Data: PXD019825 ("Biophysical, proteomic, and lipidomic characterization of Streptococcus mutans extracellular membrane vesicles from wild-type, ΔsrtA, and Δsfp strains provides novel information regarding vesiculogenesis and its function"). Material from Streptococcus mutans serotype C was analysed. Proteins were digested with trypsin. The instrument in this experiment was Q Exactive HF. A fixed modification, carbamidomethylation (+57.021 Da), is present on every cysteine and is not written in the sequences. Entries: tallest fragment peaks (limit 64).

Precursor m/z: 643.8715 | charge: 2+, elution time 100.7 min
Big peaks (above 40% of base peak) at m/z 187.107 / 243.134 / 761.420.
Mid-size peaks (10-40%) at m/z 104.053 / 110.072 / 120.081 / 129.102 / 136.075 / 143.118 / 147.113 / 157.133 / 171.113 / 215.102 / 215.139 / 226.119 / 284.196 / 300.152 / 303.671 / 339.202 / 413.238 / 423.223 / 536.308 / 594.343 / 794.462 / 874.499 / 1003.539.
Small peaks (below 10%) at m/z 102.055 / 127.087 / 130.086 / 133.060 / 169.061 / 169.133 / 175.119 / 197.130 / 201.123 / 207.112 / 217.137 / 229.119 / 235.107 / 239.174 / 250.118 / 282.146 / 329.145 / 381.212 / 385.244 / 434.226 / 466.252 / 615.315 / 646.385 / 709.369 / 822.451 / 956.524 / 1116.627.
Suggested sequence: GIIEIPQLFEK
Reliability: very high
Mods: none
Monoisotopic mass: 1285.7282 Da
Matched intensity: 59%
Bonds covered: 7 of 10
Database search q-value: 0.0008
Taxon: Streptococcus mutans
Observed mass: 1285.728 Da
Annotated peaks: 761.42: y6, 243.13: internal IE, 143.12: a2, 226.12: internal PQ, 120.08: F immonium, 339.20: internal IPQ, 284.20: b3, 874.50: y7, 171.11: b2, 215.14: internal IE-28, 129.10: y1-18, 423.22: y3, 1003.54: y8, 536.31: y4, 413.24: b4, 147.11: y1, 1116.63: y9, 615.32: internal PQLFE, 102.06: E immonium, 130.09: y1-17, 381.21: y6^2, 385.24: a4